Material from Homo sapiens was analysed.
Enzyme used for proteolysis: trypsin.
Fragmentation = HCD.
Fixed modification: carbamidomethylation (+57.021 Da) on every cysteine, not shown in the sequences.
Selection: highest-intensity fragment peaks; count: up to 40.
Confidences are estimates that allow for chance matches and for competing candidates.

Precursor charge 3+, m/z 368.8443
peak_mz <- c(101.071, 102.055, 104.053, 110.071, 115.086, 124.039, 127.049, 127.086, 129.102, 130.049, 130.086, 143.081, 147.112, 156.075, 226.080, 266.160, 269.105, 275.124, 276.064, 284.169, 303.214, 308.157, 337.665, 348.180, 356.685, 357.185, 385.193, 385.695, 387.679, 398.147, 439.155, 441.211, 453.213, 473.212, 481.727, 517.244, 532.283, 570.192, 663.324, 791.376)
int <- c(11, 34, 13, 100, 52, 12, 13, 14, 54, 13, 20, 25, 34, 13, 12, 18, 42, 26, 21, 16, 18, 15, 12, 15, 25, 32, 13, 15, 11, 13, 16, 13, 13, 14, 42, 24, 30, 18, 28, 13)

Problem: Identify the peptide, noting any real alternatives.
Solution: AAGNQMNDRK
How sure: very strong

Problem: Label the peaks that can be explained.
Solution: 147.112 (y1), 303.214 (y2), 532.283 (y4), 663.324 (y5), 791.376 (y6), 453.213 (y7++), 481.727 (y8++), 517.244 (y9++), 143.081 (b2), 129.102 (y1-H2O), 130.086 (y1-NH3), 387.679 (y6-NH3++), 473.212 (y8-NH3++), 115.086 (a2), 101.071 (Q immonium), 104.053 (M immonium)

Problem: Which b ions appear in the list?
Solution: b2.

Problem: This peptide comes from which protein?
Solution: Transport and Golgi organization protein 1 homolog (MIA3, Q5JRA6), residues 562 to 571.

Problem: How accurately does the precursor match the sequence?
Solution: Calculated m/z 368.8453 implies an error of -2.8 ppm.